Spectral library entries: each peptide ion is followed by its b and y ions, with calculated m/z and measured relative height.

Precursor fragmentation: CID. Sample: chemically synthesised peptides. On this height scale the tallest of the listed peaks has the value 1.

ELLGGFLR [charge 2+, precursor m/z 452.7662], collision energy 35
175.12;0.093 [y1], 243.13;0.142 [b2], 275.16;0.002 [y5(2+)], 288.20;0.458 [y2]
331.70;0.803 [y6(2+)], 356.22;0.070 [b3], 388.24;0.009 [y7(2+)], 413.24;0.018 [b4]
435.27;0.324 [y3], 470.26;0.007 [b5], 492.29;0.457 [y4], 549.31;1.000 [y5]
617.33;0.005 [b6], 662.40;0.322 [y6], 730.41;0.008 [b7], 775.48;0.002 [y7]

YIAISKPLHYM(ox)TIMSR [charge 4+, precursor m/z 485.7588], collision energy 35
175.12;0.009 [y1], 197.10;0.005 [y3(2+)], 253.64;0.004 [y4(2+)], 262.15;0.033 [y2]
277.15;0.404 [b2], 304.17;0.002 [y5(2+)], 338.71;0.039 [b6(2+)], 341.87;0.003 [b9(3+)]
348.19;0.066 [b3], 352.17;0.002 [y8(3+)], 377.68;0.007 [y6(2+)], 387.23;0.147 [b7(2+)]
393.19;0.436 [y3], 396.23;0.014 [b10(3+)], 422.21;0.143 [y10(3+)], 443.77;0.004 [b8(2+)]
459.21;0.124 [y7(2+)], 461.28;0.022 [b4], 464.91;0.021 [y11(3+)], 478.92;0.013 [b12(3+)]
493.92;0.075 [y12(3+)], 506.28;0.025 [y4], 512.30;0.041 [b9(2+)], 516.61;0.028 [b13(3+)]
527.74;0.023 [y8(2+)], 531.61;0.255 [y13(3+)], 548.31;0.015 [b5], 584.29;0.011 [y9(2+)]
589.31;0.011 [b15(3+)], 592.99;1.000 [y15(3+)], 593.83;0.091 [b10(2+)], 607.32;0.059 [y5]
632.81;0.363 [y10(2+)], 667.35;0.011 [b11(2+)], 676.40;0.011 [b6], 696.86;0.020 [y11(2+)]
717.88;0.179 [b12(2+)], 740.38;0.231 [y12(2+)], 754.36;0.024 [y6], 774.42;0.035 [b13(2+)]
796.92;0.017 [y13(2+)], 832.44;0.002 [y14(2+)], 839.94;0.004 [b14(2+)], 883.45;0.010 [b15(2+)]
886.54;0.002 [b8], 917.42;0.011 [y7], 1023.60;0.001 [b9], 1054.48;0.001 [y8]
1264.62;0.001 [y10]

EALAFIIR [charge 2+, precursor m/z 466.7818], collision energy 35
175.12;0.154 [y1], 201.09;0.049 [b2], 274.68;0.003 [y4(2+)], 288.20;0.572 [y2]
310.20;0.012 [y5(2+)], 314.17;0.050 [b3], 385.21;0.052 [b4], 401.29;0.947 [y3]
402.26;0.190 [y7(2+)], 532.28;0.029 [b5], 548.36;1.000 [y4], 619.39;0.277 [y5]
645.36;0.020 [b6], 732.48;0.102 [y6], 758.44;0.016 [b7], 803.51;0.002 [y7]

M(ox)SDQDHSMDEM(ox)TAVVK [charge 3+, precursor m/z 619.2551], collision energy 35
235.07;0.146 [b2], 246.18;0.303 [y2], 259.17;0.008 [y5(2+)], 332.69;0.088 [y6(2+)]
345.25;0.093 [y3], 350.10;0.058 [b3], 397.21;0.070 [y7(2+)], 416.29;0.163 [y4]
474.66;0.241 [b8(2+)], 478.16;0.063 [b4], 517.33;0.412 [y5], 520.24;0.120 [y9(2+)]
532.18;0.434 [b9(2+)], 563.76;0.904 [y10(2+)], 596.70;0.370 [b10(2+)], 632.29;0.154 [y11(2+)]
664.37;0.615 [y6], 670.22;0.109 [b11(2+)], 689.80;0.088 [y12(2+)], 720.74;0.310 [b12(2+)]
730.25;0.217 [b6], 756.26;0.215 [b13(2+)], 793.41;0.242 [y7], 805.79;0.209 [b14(2+)]
811.35;1.000 [y14(2+)], 817.28;0.055 [b7], 854.86;0.873 [y15(2+)], 855.33;0.873 [b15(2+)]
908.44;0.385 [y8], 948.32;0.061 [b8], 1063.35;0.105 [b9], 1126.51;0.042 [y10]
1192.39;0.021 [b10], 1511.51;0.019 [b13]

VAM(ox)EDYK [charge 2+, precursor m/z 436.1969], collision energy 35
147.11;0.089 [y1], 171.11;0.274 [b2], 310.18;0.779 [y2], 318.15;0.062 [b3]
351.14;0.189 [y5(2+)], 386.66;0.467 [y6(2+)], 425.20;0.069 [y3], 447.19;0.033 [b4]
554.25;0.189 [y4], 562.22;0.748 [b5], 701.28;1.000 [y5], 725.28;0.239 [b6]
772.32;0.383 [y6]